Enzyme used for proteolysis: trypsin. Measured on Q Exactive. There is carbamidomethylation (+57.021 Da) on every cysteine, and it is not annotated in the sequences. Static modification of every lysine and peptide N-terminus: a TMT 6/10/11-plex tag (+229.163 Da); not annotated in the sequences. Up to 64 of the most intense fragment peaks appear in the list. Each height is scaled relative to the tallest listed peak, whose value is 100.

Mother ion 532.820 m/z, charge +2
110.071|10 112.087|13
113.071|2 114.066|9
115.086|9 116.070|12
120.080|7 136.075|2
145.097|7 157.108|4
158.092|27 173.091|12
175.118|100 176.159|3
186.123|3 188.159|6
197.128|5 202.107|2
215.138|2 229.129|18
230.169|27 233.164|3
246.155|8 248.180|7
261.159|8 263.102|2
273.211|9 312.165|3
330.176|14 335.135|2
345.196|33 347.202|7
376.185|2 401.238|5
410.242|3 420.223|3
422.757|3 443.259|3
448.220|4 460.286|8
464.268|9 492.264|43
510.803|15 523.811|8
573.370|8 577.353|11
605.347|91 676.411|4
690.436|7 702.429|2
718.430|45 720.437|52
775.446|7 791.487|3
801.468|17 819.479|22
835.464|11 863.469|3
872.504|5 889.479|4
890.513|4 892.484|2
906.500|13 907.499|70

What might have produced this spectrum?
DFLITAR, probability 99%

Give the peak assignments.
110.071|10[?] 112.087|13[immonium R-NH3]
113.071|2[?] 114.066|9[?]
115.086|9[?] 116.070|12[?]
120.080|7[immonium F] 136.075|2[?]
145.097|7[int(TA-CO)] 157.108|4[y1-H2O]
158.092|27[y1-NH3] 173.091|12[int(TA)]
175.118|100[y1] 176.159|3[?]
186.123|3[?] 188.159|6[?]
197.128|5[int(IT-H2O)] 202.107|2[?]
215.138|2[int(IT)] 229.129|18[y2-NH3]
230.169|27[tag ion] 233.164|3[int(FL-CO)]
246.155|8[y2] 248.180|7[?]
261.159|8[int(FL)] 263.102|2[?]
273.211|9[?] 312.165|3[?]
330.176|14[y3-NH3] 335.135|2[?]
345.196|33[b1] 347.202|7[y3]
376.185|2[?] 401.238|5[?]
410.242|3[?] 420.223|3[?]
422.757|3[?] 443.259|3[y4-NH3]
448.220|4[?] 460.286|8[y4]
464.268|9[a2] 492.264|43[b2]
510.803|15[?] 523.811|8[prec-H2O^2]
573.370|8[y5] 577.353|11[a3]
605.347|91[b3] 676.411|4[?]
690.436|7[a4] 702.429|2[y6-H2O]
718.430|45[b4] 720.437|52[y6]
775.446|7[?] 791.487|3[a5]
801.468|17[b5-H2O] 819.479|22[b5]
835.464|11[?] 863.469|3[?]
872.504|5[b6-H2O] 889.479|4[?]
890.513|4[b6] 892.484|2[?]
906.500|13[?] 907.499|70[?]

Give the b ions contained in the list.
b1, b2, b3, b4, b5 and b6.

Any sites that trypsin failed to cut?
Missed cleavages: none.